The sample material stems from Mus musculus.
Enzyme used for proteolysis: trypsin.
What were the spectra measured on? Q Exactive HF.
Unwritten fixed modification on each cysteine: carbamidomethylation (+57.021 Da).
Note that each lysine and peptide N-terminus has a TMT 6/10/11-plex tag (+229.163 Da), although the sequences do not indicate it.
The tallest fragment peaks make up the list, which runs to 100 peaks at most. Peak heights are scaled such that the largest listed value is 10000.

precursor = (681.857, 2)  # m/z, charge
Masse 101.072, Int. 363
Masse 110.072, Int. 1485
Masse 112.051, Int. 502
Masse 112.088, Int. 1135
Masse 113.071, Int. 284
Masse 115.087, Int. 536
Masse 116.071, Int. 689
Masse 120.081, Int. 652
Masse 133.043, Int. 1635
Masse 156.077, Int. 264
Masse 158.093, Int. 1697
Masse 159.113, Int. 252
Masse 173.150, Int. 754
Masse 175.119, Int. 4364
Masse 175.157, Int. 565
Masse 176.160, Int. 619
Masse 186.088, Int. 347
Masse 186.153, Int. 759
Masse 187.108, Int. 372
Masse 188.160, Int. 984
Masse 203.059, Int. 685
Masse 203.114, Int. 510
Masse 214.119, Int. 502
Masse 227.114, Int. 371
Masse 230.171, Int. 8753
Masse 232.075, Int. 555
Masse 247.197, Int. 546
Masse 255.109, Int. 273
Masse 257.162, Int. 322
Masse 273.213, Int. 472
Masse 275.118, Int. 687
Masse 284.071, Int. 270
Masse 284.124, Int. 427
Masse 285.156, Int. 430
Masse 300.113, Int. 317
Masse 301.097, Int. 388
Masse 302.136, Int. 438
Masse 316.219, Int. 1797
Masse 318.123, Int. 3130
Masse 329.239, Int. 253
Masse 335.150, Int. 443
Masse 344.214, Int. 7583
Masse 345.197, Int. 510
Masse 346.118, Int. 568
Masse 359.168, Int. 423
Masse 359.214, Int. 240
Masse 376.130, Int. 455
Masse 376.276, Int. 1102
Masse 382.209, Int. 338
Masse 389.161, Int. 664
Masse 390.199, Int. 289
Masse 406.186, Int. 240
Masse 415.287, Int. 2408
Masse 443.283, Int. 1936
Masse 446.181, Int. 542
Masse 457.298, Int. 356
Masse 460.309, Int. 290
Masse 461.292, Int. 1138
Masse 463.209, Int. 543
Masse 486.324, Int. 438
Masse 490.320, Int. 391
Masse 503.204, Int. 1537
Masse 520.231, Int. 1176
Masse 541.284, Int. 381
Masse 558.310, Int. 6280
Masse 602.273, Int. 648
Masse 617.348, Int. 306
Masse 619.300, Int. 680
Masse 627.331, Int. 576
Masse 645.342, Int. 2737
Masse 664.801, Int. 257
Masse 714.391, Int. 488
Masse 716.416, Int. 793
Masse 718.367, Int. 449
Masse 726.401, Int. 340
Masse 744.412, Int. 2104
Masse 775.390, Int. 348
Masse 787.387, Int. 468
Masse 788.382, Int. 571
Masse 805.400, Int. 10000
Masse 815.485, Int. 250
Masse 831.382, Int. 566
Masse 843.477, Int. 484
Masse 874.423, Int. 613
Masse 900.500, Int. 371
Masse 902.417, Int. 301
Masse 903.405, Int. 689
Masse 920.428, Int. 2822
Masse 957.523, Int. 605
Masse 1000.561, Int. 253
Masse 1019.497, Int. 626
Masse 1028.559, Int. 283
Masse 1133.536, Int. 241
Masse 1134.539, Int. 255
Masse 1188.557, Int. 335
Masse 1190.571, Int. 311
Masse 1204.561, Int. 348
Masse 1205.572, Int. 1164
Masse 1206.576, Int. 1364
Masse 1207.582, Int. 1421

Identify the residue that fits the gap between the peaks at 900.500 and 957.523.
The separation is 57.023, consistent with glycine (G) at residue mass 57.021.

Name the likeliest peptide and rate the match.
1) NVDSVVGGACR	near certain

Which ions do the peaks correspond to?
{"175.119": "y1", "335.150": "y2", "406.186": "y3", "463.209": "y4", "520.231": "y5", "619.300": "y6", "718.367": "y7", "805.400": "y8", "920.428": "y9", "1019.497": "y10", "344.214": "b1", "443.283": "b2", "558.310": "b3", "645.342": "b4", "744.412": "b5", "843.477": "b6", "900.500": "b7", "957.523": "b8", "1028.559": "b9", "158.093": "y1-NH3", "318.123": "y2-NH3", "389.161": "y3-NH3", "446.181": "y4-NH3", "503.204": "y5-NH3", "602.273": "y6-NH3", "787.387": "y8-H2O", "902.417": "y9-H2O", "903.405": "y9-NH3", "541.284": "b3-NH3", "627.331": "b4-H2O", "726.401": "b5-H2O", "316.219": "a1", "415.287": "a2", "617.348": "a4", "716.416": "a5", "815.485": "a6", "1000.561": "a9", "159.113": "internal-SV-CO", "186.088": "internal-GGA", "187.108": "internal-SV", "214.119": "internal-VGG", "232.075": "internal-AC", "284.124": "internal-VDS-H2O", "285.156": "internal-VGGA", "302.136": "internal-VDS", "346.118": "internal-GGAC", "112.088": "immonium R-NH3", "133.043": "immonium C(cam)", "230.171": "tag ion"}

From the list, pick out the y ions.
y1, y2, y3, y4, y5, y6, y7, y8, y9 and y10.

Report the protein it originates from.
Titin (Ttn, A2ASS6), residues 5009 to 5019.

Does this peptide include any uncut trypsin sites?
None present.

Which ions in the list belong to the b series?
b1, b2, b3, b4, b5, b6, b7, b8 and b9.